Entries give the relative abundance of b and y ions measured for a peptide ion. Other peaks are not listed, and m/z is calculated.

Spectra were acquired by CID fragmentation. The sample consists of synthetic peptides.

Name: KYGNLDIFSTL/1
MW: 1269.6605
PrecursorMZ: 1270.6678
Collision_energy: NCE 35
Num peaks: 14
463.23 3 b4
467.25 2 y4
576.31 19 b5
580.33 1 y5
691.34 64 b6
695.36 1 y6
804.43 64 b7
808.45 1 y7
922.49 2 y8
951.49 91 b8
979.51 6 y9
1038.53 59 b9
1139.57 100 b10
1142.57 16 y10

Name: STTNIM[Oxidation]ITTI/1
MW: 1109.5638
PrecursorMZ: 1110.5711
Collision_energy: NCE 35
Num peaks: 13
334.20 1 y3
404.18 1 b4
447.28 1 y4
517.26 12 b5
594.32 27 y5
664.30 33 b6
707.40 7 y6
777.38 100 b7
821.44 3 y7
878.43 67 b8
922.49 8 y8
979.48 86 b9
1023.54 1 y9

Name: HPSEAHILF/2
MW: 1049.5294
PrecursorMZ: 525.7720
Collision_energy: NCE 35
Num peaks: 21
166.09 5 y1
226.10 1 b4++
235.12 12 b2
265.16 1 y4++
279.17 11 y2
322.15 2 b3
330.15 19 b6++
365.20 1 y6++
386.69 73 b7++
392.25 3 y3
443.23 100 b8++
451.19 5 b4
457.24 17 y8++
529.31 1 y4
600.35 2 y5
659.29 15 b6
729.39 1 y6
772.37 19 b7
816.43 9 y7
885.46 6 b8
913.48 8 y8

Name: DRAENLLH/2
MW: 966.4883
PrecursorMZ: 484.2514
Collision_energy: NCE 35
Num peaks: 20
156.08 32 y1
236.61 1 b4++
269.16 5 y2
272.14 1 b2
293.63 1 b5++
313.17 1 y5++
343.17 1 b3
348.69 1 y6++
350.17 1 b6++
382.24 2 y3
406.72 1 b7++
426.74 33 y7++
472.22 7 b4
496.29 2 y4
586.26 4 b5
625.33 1 y5
696.37 3 y6
699.34 20 b6
812.43 100 b7
852.47 1 y7

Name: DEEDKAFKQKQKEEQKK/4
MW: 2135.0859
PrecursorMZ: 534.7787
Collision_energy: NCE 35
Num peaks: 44
245.08 13 b2
266.66 1 y4++
275.21 1 y2
331.18 1 y5++
349.20 1 y8+++
364.50 1 b9+++
374.12 2 b3
391.89 1 y9+++
395.23 2 y6++
403.27 2 y3
434.59 2 y10+++
459.26 2 y7++
483.61 1 y11+++
489.15 7 b4
492.59 14 b12+++
507.29 10 y12+++
523.30 5 y8++
546.25 1 b9++
549.99 31 y13+++
578.62 19 b14+++
587.33 4 y9++
588.33 26 y14+++
610.30 6 b10++
617.24 2 b5
621.30 5 b15+++
631.35 100 y15+++
651.38 6 y10++
661.35 4 y5
674.33 8 b11++
674.36 8 y16+++
688.28 3 b6
724.91 4 y11++
738.38 4 b12++
760.43 7 y12++
789.45 2 y6
802.90 2 b13++
824.48 1 y13++
835.35 3 b7
867.42 2 b14++
917.51 1 y7
931.45 8 b15++
946.52 1 y15++
963.44 2 b8
1045.60 1 y8

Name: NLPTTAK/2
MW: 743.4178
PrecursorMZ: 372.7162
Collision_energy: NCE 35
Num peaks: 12
147.11 28 y1
218.15 1 y2
228.13 49 b2
259.15 7 y5++
319.20 3 y3
325.19 4 b3
420.25 2 y4
426.23 2 b4
517.30 100 y5
527.28 1 b5
598.32 23 b6
630.38 3 y6